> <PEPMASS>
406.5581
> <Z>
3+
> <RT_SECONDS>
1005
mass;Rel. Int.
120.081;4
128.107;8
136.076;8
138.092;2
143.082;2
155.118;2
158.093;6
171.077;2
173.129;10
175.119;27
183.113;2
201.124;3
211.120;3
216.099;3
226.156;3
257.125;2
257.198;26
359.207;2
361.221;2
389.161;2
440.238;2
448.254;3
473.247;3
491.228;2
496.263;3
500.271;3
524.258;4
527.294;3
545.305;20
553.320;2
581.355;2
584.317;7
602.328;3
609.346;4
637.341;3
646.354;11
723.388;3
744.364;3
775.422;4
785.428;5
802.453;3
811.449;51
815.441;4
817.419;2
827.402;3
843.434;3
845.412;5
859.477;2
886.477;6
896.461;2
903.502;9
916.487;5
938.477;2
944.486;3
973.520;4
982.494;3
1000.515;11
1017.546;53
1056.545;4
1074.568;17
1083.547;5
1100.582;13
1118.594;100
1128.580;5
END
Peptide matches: {"VTNTRTPSSVR": "99%"}
Elemental formula: C49H88N18O18; Calculated monoisotopic mass: 1216.6524 Da; Share of listed intensity explained: 59%; Protein match: Ankyrin repeat and KH domain-containing protein 1 (ANKHD1, Q8IWZ3); Position in protein: 1949-1959; Protein's organism: Homo sapiens; Precursor neutral mass: 1216.652 Da; Residues the ladder does not order: none
Labelled peaks:
m/z 158.093: y1-17
m/z 173.129: a2
m/z 175.119: y1
m/z 183.113: b2-18
m/z 201.124: b2
m/z 216.099: internal TN
m/z 359.207: internal TRT
m/z 361.221: y3
m/z 448.254: y4
m/z 473.247: internal TNTR
m/z 500.271: y9-18^2+
m/z 527.294: y5-18
m/z 545.305: y5
m/z 646.354: y6
m/z 785.428: y7-17
m/z 802.453: y7
m/z 886.477: y8-17
m/z 903.502: y8
m/z 916.487: a9
m/z 944.486: b9
m/z 1000.515: y9-17
m/z 1017.546: y9
m/z 1100.582: y10-18
m/z 1118.594: y10

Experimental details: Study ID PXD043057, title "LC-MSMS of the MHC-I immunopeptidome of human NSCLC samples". The sample comes from Homo sapiens. No protease was added before measurement. Source instrument: orbitrap.